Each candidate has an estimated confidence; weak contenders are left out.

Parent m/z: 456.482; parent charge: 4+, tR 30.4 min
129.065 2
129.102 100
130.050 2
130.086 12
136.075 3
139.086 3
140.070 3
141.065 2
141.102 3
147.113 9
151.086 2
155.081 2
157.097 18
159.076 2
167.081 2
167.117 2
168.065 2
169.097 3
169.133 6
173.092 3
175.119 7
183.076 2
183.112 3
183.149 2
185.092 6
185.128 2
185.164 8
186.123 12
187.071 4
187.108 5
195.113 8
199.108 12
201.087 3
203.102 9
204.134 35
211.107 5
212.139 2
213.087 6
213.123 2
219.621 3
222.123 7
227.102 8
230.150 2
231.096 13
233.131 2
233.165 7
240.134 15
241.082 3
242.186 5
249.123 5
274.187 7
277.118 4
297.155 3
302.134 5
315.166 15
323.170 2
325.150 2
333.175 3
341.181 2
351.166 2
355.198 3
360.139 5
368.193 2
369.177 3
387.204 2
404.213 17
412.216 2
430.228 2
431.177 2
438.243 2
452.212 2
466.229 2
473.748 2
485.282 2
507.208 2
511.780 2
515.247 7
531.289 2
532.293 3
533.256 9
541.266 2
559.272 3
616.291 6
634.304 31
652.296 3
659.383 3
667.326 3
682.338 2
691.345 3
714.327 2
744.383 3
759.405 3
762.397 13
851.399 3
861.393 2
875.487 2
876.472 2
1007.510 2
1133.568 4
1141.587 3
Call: SPEKTEEFLKTEAEGK
Reliability: near certain
Modifications: none
Elemental formula: C79H127N19O30
Bond coverage: 11 of 15
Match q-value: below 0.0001
Source protein: 6-phosphogluconate dehydrogenase, decarboxylating (gnd, A0A0B6AER6)
Protein positions: 35-50
Organism: Priestia megaterium
Observed mass: 1821.899 Da
Marked peaks: 147.113 = y1; 204.134 = y2; 333.175 = y3; 404.213 = y4; 533.256 = y5; 634.304 = y6; 762.397 = y7; 875.487 = y8; 438.243 = y8²⁺; 511.780 = y9²⁺; 691.345 = y12²⁺; 185.092 = b2; 129.102 = y1-H2O; 130.086 = y1-NH3; 186.123 = y2-H2O; 187.108 = y2-NH3; 315.166 = y3-H2O; 515.247 = y5-H2O; 616.291 = y6-H2O; 744.383 = y7-H2O; 682.338 = y12-H2O²⁺; 167.081 = b2-H2O; 157.097 = a2; 302.134 = internal-TEA; 355.198 = internal-PEK; 360.139 = internal-TEE; 430.228 = internal-KTEA; 431.177 = internal-TEAE; 507.208 = internal-TEEF; 714.327 = internal-PEKTEE

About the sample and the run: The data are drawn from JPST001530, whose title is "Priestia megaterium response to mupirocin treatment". Sample source (organism): Priestia megaterium NBRC 15308 = ATCC 14581. Sample conditions: strain: NBRC 15308 (ATCC 14581). The protease here was trypsin. Source instrument: Q Exactive.